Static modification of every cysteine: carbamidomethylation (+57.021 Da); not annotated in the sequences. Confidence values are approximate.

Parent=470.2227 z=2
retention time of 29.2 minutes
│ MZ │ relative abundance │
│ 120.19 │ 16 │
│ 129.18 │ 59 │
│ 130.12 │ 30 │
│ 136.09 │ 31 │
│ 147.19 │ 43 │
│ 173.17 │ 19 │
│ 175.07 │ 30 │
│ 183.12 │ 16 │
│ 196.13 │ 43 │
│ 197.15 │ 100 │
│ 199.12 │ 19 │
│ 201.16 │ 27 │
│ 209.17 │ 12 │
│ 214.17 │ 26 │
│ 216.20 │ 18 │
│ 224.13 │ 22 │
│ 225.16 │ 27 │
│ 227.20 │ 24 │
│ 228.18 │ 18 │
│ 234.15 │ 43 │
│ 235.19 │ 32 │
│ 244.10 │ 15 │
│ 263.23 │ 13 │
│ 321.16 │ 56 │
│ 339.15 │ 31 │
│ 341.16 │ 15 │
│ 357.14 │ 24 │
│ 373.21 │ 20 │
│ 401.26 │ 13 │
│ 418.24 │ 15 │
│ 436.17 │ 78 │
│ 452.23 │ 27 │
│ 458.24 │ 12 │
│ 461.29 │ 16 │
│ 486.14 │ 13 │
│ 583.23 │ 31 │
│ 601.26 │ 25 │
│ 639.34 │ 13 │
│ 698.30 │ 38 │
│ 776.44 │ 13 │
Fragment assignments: 147.19 is y1 +K, 234.15 is y2 +S, 321.16 is y3 +S, 436.17 is y4 +N[Deamidated], 583.23 is y5 +F, 698.30 is y6 +D, 357.14 is b3 +QLD, 129.18 is y1-H2O, 216.20 is y2-H2O, 224.13 is b2-H2O, 225.16 is b2-NH3, 339.15 is b3-H2O, 486.14 is b4-H2O, 601.26 is b5-H2O, 214.17 is a2, 461.29 is precursor-H2O++, 120.19 is immonium F
Leading candidate: QLDFN[Deamidated]SSK - very high, 99%
Calculated monoisotopic mass: 938.4345 Da; Bond coverage: 6 of 7; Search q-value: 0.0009; Protein match: Coatomer subunit alpha (COPA, P53621); Organism: Homo sapiens; Neutral mass: 938.431 Da; Order taken from the database: Q1-L2

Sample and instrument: Organism(s): Homo sapiens. Recorded for this sample: run type: fraction series; strain: HCCLM3; material: cultured cells; health: hepatocellular carcinoma; medium: DMEM with 10% fetal bovine serum; extract: whole-cell lysate tryptic peptides, high-pH reversed-phase fractionated; fraction: 1. Digest: trypsin. MS/MS on Q Exactive HF, fragmentation by HCD. MS2 resolution: low (0.5 m/z tolerance).